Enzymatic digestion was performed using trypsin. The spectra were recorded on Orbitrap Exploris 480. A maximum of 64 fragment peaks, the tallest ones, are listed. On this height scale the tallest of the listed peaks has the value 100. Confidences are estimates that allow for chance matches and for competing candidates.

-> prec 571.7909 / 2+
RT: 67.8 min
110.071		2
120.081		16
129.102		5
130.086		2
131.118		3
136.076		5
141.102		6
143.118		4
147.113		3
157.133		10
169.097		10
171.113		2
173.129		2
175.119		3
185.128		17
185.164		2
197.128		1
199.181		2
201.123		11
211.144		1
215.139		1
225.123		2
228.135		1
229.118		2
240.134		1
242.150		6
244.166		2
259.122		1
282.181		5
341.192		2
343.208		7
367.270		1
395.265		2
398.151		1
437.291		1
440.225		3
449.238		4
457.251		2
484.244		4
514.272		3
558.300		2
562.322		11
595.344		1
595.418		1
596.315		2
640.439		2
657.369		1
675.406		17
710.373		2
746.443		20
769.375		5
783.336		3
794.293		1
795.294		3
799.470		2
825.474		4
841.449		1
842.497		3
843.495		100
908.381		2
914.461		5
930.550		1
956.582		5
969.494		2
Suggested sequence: DLGFDSFTIK (confidence 0.90)
Calculated monoisotopic mass: 1141.5655 Da
Error: +1.5 ppm
Backbone bonds with an ion: 5 of 9
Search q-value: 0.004
Measured neutral mass: 1141.567 Da
Order not fixed by the main ion series: G3-F4, S6-I9
Fragment matches: {"147.113": "y1 +K", "595.344": "y5", "710.373": "y6 +D", "914.461": "y8 +GF", "514.272": "y9++ +L", "229.118": "b2 +DL", "129.102": "y1-H2O", "130.086": "y1-NH3", "201.123": "a2", "120.081": "imm(F)"}